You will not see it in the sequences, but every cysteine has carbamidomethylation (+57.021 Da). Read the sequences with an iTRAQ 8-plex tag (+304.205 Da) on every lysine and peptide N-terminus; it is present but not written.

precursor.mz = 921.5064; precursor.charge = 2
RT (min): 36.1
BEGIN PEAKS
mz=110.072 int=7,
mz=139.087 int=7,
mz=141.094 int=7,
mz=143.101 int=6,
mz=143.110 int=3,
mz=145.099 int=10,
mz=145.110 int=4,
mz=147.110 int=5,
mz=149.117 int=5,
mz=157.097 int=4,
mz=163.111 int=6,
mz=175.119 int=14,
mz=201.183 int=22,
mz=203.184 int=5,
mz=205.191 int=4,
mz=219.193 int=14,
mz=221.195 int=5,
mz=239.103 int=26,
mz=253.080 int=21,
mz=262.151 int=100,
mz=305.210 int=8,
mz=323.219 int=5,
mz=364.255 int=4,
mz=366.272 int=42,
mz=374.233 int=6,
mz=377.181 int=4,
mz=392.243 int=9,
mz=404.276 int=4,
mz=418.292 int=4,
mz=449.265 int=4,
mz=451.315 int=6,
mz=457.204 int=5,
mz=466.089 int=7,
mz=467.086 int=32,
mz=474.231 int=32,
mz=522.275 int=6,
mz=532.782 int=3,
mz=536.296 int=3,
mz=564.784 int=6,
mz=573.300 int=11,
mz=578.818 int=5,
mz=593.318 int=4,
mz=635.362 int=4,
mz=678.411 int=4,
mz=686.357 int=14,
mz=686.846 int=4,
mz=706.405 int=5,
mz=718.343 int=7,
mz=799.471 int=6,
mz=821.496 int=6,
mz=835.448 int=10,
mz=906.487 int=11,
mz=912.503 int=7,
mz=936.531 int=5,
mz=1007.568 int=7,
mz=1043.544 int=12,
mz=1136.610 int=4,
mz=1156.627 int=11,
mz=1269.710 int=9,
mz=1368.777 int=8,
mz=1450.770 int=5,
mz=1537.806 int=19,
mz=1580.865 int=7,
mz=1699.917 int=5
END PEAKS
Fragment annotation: 262.151 (y2) | 474.231 (y4) | 175.119 (y1) | 1043.544 (b8) | 573.300 (y5) | 1156.627 (b9) | 906.487 (b7) | 835.448 (b6) | 1269.710 (b10) | 392.243 (b1) | 1368.777 (b11) | 1580.865 (b13) | 912.503 (precursor-18^2) | 1007.568 (y9) | 110.072 (imm. H) | 522.275 (b8^2) | 799.471 (y7) | 1450.770 (y14) | 578.818 (b9^2) | 706.405 (b5) | 457.204 (y4-17) | 936.531 (y8) | 364.255 (a1) | 377.181 (y3) | 635.362 (b10^2) | 593.318 (b4) | 1136.610 (y10) | 449.265 (b2) | 678.411 (a5) | 536.296 (b3)
Peptide call: SGSGLEAHLIVPN[Deamidated]SR, 0.99
PTMs: deamidation on N13 | Chemical formula: C72[13C]7H132N23[15N]O26 | Calculated monoisotopic mass: 1840.9950 Da | Precursor mass error: +1.8 ppm | Explained intensity: 49% | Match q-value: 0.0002 | Organism: Penaeus vannamei

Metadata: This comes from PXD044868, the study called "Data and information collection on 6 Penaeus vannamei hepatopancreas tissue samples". In terms of species, the sample is from Penaeus vannamei. Conditions of this sample: material: hepatopancreas; treatment: white spot syndrome virus infection; time: 12 h post infection. Proteolytic enzyme: trypsin. Run on Q Exactive HF.